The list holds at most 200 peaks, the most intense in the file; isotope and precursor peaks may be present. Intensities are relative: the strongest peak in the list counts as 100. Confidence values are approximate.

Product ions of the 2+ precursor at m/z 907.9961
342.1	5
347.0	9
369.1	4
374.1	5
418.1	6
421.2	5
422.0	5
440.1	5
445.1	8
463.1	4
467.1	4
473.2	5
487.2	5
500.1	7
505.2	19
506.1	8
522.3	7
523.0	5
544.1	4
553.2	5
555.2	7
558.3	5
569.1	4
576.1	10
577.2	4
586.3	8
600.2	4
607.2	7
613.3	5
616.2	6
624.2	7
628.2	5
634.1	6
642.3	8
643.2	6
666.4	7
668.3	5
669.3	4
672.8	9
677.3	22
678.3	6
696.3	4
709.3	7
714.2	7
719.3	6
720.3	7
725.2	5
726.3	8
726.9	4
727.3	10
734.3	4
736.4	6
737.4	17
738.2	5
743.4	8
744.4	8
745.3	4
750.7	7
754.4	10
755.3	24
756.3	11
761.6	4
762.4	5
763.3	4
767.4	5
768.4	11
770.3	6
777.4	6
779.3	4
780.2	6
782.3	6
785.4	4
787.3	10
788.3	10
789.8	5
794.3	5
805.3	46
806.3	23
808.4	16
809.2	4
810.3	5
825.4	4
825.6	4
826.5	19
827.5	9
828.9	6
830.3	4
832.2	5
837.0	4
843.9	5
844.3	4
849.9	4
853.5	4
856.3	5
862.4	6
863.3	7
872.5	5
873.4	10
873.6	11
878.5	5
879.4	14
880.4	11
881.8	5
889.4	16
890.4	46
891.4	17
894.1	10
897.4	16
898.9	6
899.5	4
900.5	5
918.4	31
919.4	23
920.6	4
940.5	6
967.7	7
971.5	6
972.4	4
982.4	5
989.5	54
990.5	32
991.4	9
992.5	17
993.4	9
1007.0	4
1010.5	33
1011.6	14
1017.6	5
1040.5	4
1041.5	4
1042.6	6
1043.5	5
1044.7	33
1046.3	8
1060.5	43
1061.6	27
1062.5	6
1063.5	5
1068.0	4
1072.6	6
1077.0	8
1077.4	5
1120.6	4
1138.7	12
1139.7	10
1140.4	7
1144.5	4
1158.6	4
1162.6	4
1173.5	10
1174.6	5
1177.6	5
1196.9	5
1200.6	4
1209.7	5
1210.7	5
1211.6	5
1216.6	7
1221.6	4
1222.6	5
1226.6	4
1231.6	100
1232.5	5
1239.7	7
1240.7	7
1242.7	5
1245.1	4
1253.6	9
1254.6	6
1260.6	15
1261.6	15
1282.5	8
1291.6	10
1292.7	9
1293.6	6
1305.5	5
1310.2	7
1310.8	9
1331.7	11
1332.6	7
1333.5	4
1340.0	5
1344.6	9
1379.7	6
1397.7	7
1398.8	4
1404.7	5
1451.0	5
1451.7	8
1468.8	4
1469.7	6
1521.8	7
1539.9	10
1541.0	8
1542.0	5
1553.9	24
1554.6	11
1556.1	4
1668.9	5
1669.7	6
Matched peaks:
347.0 → y3+ +AEK
418.1 → y4+ +A
505.2 → y5+ +S
677.3 → y7+ +TA
805.3 → y8+ +Q
918.4 → y9+ +L
989.5 → y10+ +A
1060.5 → y11+ +A
1173.5 → y12+ +L
1260.6 → y13+ +S
1331.7 → y14+ +A
555.2 → b6+
642.3 → b7+ +S
755.3 → b8+ +L
826.5 → b9+ +A
897.4 → b10+ +A
1010.5 → b11+ +L
1138.7 → b12+ +Q
1239.7 → b13+ +T
1310.8 → b14+ +A
1397.7 → b15+ +S
1468.8 → b16+ +A
1539.9 → b17+ +A
1668.9 → b18+ +E
487.2 → y5-H2O+
558.3 → y6-H2O+
787.3 → y8-H2O+
737.4 → b8-H2O+
808.4 → b9-H2O+
879.4 → b10-H2O+
992.5 → b11-H2O+
1120.6 → b12-H2O+
1221.6 → b13-H2O+
1222.6 → b13-NH3+
1379.7 → b15-H2O+
1451.7 → b16-NH3+
1521.8 → b17-H2O+
727.3 → a8+
506.1 → y5+ isotope
678.3 → y7+ isotope
756.3 → b8+ isotope
806.3 → y8+ isotope
827.5 → b9+ isotope
990.5 → y10+ isotope
993.4 → b11-H2O+ isotope
1011.6 → b11+ isotope
1061.6 → y11+ isotope
1139.7 → b12+ isotope
1174.6 → y12+ isotope
1240.7 → b13+ isotope
1261.6 → y13+ isotope
1332.6 → y14+ isotope
1398.8 → b15+ isotope
1541.0 → b17+ isotope
Putative peptide: LAADLASLAALQTASAAEK (almost certain, 99%)
Share of listed intensity explained: 41%
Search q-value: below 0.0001
Measured neutral mass: 1813.978 Da
Order not shown by the fragments: L1-L5

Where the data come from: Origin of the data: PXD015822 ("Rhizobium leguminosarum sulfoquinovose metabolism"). Species sampled: Rhizobium cf. leguminosarum. Experimental condition: material: whole cell lysate; treatment: sulfoquinovose. The peptides result from digestion with trypsin. MS2 spectra: CID, acquired on LTQ Orbitrap Elite. Expect fragment mass errors of up to 0.5 m/z.